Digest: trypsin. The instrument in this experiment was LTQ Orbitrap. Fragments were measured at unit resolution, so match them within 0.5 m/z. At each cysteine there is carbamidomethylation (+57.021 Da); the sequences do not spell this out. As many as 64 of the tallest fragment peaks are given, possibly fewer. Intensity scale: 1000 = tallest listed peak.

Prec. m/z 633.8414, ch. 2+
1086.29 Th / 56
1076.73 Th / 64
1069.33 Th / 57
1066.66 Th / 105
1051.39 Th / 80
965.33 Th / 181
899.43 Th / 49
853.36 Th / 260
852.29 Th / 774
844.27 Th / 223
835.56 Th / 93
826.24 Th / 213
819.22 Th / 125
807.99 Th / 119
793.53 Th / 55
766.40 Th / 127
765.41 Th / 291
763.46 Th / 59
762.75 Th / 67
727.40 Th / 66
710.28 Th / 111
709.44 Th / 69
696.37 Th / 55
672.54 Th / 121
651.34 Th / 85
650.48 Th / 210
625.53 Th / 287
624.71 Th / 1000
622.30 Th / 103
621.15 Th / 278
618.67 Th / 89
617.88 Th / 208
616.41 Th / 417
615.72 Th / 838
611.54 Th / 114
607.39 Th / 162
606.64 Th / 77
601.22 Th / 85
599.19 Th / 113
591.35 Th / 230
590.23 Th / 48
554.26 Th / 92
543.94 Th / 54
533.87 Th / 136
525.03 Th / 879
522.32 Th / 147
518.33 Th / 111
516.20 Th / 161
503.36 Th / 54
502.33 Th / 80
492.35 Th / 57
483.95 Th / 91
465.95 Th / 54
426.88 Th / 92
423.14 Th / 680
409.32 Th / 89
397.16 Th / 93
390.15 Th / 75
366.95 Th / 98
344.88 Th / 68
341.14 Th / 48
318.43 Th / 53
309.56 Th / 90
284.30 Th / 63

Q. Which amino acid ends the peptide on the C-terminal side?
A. R, that is, arginine.

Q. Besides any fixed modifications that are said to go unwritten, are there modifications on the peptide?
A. Affirmative: a heavy SILAC label on R11.

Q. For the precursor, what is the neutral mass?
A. It is 1265.668 Da, since (m/z − 1.00728) × 2 gives that value.

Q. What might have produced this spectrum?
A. LSTLSDQVNQR[Label:13C(6)]
Match probability: 99%
Other possibilities: none in contention

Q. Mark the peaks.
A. 423.14 is y3; 522.32 is y4; 650.48 is y5; 765.41 is y6; 852.29 is y7; 426.88 is y7 2+; 965.33 is y8; 1066.66 is y9; 533.87 is y9 2+; 502.33 is b5; 844.27 is b8; 1086.29 is b10; 397.16 is b4-H2O; 599.19 is b6-H2O; 727.40 is b7-H2O; 826.24 is b8-H2O; 1069.33 is b10-NH3; 624.71 is precursor-H2O 2+; 651.34 is y5 M+1; 766.40 is y6 M+1; 853.36 is y7 M+1

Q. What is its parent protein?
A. Unconventional myosin-XVIIIa (Myo18a, Q9JMH9), residues 1632 to 1642.

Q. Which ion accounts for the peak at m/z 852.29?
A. It is y7 at m/z 852.29: the last 7 residues (SDQVNQR), charge 1+.

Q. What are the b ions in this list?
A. b5, b8 and b10.